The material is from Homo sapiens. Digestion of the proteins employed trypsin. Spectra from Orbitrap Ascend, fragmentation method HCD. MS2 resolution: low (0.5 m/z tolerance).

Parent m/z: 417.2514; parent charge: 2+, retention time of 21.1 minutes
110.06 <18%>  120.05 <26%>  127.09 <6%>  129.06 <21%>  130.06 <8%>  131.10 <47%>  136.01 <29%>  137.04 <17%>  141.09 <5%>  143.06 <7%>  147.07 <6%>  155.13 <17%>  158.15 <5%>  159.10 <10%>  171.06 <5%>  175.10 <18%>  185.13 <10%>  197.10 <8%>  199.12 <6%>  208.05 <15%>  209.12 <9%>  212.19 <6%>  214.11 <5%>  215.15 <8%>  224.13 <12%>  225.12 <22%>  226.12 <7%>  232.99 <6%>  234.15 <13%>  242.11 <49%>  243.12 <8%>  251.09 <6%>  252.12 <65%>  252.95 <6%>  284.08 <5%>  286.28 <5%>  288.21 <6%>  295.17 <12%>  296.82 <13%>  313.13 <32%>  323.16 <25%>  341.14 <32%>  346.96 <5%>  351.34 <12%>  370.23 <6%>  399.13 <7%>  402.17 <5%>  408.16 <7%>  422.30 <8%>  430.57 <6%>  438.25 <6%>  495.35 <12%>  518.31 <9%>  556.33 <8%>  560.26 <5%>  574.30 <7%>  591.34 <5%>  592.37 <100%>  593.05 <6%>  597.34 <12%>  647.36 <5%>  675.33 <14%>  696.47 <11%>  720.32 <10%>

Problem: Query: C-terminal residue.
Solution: K = lysine.

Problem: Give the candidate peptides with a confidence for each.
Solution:
1) LQPGSVPK(+8.01) [99%]

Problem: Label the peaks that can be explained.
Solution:
155.13,y1
214.11,a2
224.13,b2-H2O
225.12,b2-NH3
234.15,y2-H2O
242.11,b2
252.12,y2
296.82,y6 2+
351.34,y3
438.25,y4
495.35,y5
574.30,y6-H2O
592.37,y6
720.32,y7

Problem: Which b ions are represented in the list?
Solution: b2.

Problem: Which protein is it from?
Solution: Calponin-2 (CNN2, Q99439), residues 67 to 74.